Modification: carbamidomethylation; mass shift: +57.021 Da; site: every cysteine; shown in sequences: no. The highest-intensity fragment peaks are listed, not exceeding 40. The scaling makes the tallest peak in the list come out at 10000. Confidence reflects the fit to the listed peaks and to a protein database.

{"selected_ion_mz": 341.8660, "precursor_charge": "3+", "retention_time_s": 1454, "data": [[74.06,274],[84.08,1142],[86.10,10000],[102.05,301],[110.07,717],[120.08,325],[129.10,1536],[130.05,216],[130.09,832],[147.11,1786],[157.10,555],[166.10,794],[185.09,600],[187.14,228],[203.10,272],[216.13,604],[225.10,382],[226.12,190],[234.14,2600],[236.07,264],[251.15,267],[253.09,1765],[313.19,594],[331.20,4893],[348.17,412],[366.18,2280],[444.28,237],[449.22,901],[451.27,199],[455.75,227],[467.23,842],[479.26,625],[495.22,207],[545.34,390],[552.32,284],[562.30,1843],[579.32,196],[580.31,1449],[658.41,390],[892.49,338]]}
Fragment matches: 147.11 -> y1, 74.06 -> y1^2, 234.14 -> y2, 331.20 -> y3, 166.10 -> y3^2, 444.28 -> y4, 545.34 -> y5, 658.41 -> y6, 455.75 -> y8^2, 366.18 -> b3, 479.26 -> b4, 580.31 -> b5, 129.10 -> y1-H2O, 130.09 -> y1-NH3, 216.13 -> y2-H2O, 313.19 -> y3-H2O, 157.10 -> y3-H2O^2, 892.49 -> y8-H2O, 348.17 -> b3-H2O, 562.30 -> b5-H2O, 451.27 -> a4, 552.32 -> a5, 185.09 -> internal-PS, 225.10 -> internal-DH-CO, 251.15 -> internal-HI, 253.09 -> internal-DH, 467.23 -> internal-DHIT, 84.08 -> immonium K-NH3, 86.10 -> immonium L/I, 110.07 -> immonium H
Sequence: IDHITIPSK (99%)
Modified residues: none
Elemental formula: C46H78N12O14
Calculated mass: 1022.5760 Da
Error: +0.1 ppm
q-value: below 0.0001
Protein: Isoleucine--tRNA ligase, cytoplasmic (SMACR_07812, A0A8S8ZH26)
Residues: 501-509
Taxon: Sordaria macrospora
Neutral mass: 1022.576 Da
Order not shown by the fragments: D2-H3

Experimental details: organism=Sordaria macrospora. Sample details: strain: R19027 (wild type); genotype: wild type; genome: PRJNA391581; material: mycelium; time: 7 days; medium: BMM liquid medium; method: trypsin digestion, pH 8. Proteins were proteolysed with trypsin.